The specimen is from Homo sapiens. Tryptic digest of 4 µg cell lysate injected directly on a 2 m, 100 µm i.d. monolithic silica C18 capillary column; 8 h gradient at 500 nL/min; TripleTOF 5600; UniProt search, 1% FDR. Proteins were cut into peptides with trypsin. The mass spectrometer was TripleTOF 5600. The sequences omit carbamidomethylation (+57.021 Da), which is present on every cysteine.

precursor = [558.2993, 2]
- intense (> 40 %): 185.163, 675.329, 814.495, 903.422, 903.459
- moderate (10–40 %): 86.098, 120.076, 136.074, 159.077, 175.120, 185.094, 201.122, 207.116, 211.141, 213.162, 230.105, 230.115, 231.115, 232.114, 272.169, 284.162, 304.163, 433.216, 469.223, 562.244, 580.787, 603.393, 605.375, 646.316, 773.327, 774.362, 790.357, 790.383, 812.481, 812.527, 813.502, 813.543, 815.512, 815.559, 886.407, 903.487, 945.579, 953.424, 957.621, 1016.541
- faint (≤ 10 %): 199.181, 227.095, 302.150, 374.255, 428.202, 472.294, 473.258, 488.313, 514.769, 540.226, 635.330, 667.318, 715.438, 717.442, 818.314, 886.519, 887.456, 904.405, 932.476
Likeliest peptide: VILDLEEER (prob. 0.99)
Modifications: none | Error: -2.6 ppm | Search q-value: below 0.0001 | Protein match: CTTNBP2 N-terminal-like protein (CTTNBP2NL, Q9P2B4) | Position in protein: 111-119 | Neutral mass: 1114.584 Da | Residues whose order the peaks leave open: none
Matched peaks:
* 175.120 = y(1) +R
* 304.163 = y(2) +E
* 562.244 = y(4) +EE
* 675.329 = y(5) +L
* 790.357 = y(6) +D
* 903.459 = y(7) +L
* 1016.541 = y(8) +I
* 213.162 = b(2) +VI
* 773.327 = y(6)-17
* 886.407 = y(7)-17
* 185.163 = a(2)
* 86.098 = imm. L/I